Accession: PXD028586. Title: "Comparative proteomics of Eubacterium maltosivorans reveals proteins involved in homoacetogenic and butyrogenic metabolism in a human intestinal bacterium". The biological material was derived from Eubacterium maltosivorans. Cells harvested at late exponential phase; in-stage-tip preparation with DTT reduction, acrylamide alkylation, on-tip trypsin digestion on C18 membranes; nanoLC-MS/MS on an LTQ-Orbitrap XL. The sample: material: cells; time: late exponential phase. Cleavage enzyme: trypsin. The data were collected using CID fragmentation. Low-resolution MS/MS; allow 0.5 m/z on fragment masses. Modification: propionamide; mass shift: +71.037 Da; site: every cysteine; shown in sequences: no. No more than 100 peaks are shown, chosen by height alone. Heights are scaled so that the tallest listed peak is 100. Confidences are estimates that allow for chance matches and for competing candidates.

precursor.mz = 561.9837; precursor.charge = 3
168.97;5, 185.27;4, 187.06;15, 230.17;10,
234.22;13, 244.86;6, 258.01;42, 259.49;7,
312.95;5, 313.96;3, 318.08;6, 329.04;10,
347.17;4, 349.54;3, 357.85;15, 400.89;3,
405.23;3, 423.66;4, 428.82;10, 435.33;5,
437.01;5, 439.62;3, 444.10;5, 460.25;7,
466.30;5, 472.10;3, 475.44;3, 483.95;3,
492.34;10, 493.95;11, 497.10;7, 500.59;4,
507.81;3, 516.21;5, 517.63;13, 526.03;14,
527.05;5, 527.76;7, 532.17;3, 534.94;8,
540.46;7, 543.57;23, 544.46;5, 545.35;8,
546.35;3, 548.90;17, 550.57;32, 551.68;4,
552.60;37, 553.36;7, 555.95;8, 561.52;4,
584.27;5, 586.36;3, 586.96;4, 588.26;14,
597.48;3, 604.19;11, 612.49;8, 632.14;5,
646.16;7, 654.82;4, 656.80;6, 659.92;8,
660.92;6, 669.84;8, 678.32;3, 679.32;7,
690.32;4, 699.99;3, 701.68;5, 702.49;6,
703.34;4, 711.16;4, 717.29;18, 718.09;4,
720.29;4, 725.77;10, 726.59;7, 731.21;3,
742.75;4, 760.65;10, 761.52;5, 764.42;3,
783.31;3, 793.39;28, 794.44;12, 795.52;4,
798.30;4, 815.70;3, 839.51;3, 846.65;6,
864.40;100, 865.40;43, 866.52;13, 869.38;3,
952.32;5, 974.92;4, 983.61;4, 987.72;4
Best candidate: KVLENNGGGNIQIISK (confidence 99%)
Molecular formula: C72H126N22O24 | Calculated monoisotopic mass: 1682.9315 Da | Precursor error: -1.3 ppm | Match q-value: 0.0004 | Precursor neutral mass: 1682.929 Da | Stretches of unproven order: K1-N5, S15-K16
Peak annotations: y2 at 234.22 | y3 at 347.17 | y4 at 460.25 | b10++ at 492.34 | y10++ at 493.95 | b11++ at 548.90 | y11++ at 550.57 | b5 at 584.27 | y5 at 588.26 | b14++ at 725.77 | b15-H2O++ at 760.65 | b9 at 869.38 | b10 at 983.61